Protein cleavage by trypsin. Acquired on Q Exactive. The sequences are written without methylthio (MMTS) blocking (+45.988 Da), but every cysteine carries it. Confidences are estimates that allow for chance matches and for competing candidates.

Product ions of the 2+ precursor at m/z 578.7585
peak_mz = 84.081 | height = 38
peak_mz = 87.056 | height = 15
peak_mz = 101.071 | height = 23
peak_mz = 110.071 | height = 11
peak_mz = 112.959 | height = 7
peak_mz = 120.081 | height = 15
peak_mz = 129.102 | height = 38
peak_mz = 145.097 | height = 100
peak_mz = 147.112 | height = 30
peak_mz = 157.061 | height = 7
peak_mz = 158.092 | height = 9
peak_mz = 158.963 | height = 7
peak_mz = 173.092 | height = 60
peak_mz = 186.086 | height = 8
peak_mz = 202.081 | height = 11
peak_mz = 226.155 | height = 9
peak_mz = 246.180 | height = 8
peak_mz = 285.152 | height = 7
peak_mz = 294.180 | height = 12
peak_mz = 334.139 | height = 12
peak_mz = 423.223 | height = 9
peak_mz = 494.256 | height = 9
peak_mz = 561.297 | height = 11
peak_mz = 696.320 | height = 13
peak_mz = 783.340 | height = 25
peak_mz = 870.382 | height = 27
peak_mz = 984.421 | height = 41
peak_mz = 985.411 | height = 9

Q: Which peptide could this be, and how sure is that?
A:
#1 TANSSSDAFEK (prob. 99%)

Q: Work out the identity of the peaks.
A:
84.081 imm. K-NH3
87.056 imm. N
120.081 imm. F
129.102 y1-H2O
145.097 a2
147.112 y1
158.092 internal-AN-CO
173.092 b2
186.086 internal-AN
202.081 internal-NS
334.139 internal-DAF
423.223 y3
494.256 y4
696.320 y6
783.340 y7
870.382 y8
984.421 y9